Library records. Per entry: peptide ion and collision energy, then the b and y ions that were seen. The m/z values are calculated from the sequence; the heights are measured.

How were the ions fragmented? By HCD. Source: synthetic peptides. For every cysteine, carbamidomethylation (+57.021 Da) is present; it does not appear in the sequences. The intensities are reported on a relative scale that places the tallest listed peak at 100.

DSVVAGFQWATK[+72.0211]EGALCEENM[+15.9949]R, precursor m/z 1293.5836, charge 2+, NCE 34
(175.12, 100) [y1], (302.13, 51) [b3], (401.20, 37) [b4], (529.26, 42) [b6]

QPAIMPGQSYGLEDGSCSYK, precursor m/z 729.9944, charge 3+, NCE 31
(147.11, 36) [y1], (199.11, 1) [y3++], (226.12, 12) [b2], (297.16, 4) [b3], (310.18, 23) [y2], (397.21, 24) [y3], (410.24, 16) [b4], (473.18, 3) [y8++], (541.28, 53) [b5], (557.24, 28) [y4]
(558.24, 11) [y10++], (638.33, 3) [b6], (644.27, 10) [y5], (683.28, 14) [y12++], (695.35, 20) [b7], (701.29, 74) [y6], (816.32, 66) [y7], (823.41, 34) [b8], (824.35, 8) [y15++], (910.45, 12) [b9]
(945.36, 100) [y8], (1058.45, 28) [y9], (1073.51, 3) [b10], (1115.47, 83) [y10], (1130.53, 21) [b11], (1278.53, 24) [y11], (1365.56, 8) [y12], (1550.64, 3) [y14]

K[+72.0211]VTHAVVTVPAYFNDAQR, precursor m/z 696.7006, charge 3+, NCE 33
(175.12, 10) [y1], (201.12, 3) [b3++], (300.19, 2) [b2], (303.18, 3) [y2], (305.17, 5) [b5++], (354.71, 9) [b6++], (374.21, 20) [y3], (401.24, 1) [b3], (404.24, 2) [b7++], (454.76, 8) [b8++]
(457.21, 1) [y7++], (489.24, 7) [y4], (538.30, 6) [b4], (541.26, 24) [y9++], (603.28, 22) [y5], (609.34, 27) [b5], (708.40, 37) [b6], (750.35, 37) [y6], (807.47, 26) [b7], (908.52, 20) [b8]
(913.42, 52) [y7], (984.45, 35) [y8], (1007.59, 12) [b9], (1081.51, 100) [y9], (1175.68, 2) [b11], (1180.57, 2) [y10], (1281.62, 1) [y11]

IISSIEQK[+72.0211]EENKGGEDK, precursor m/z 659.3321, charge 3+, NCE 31
(147.11, 21) [y1], (227.18, 48) [b2], (262.14, 21) [y2], (314.21, 6) [b3], (317.16, 1) [y6++], (374.19, 2) [y7++], (391.18, 3) [y3], (401.24, 4) [b4], (448.20, 7) [y4], (505.23, 22) [y5]
(603.29, 4) [y10++], (615.32, 1) [b10++], (633.32, 6) [y6], (667.32, 14) [y11++], (731.84, 23) [y12++], (747.36, 11) [y7], (771.42, 1) [b7], (788.38, 17) [y13++], (793.41, 10) [b14++], (831.89, 12) [y14++]
(875.41, 100) [y15++], (876.41, 63) [y8], (915.44, 1) [b16++], (931.95, 15) [y16++], (1005.45, 21) [y9], (1205.56, 12) [y10], (1333.62, 6) [y11], (1462.67, 5) [y12], (1575.75, 1) [y13]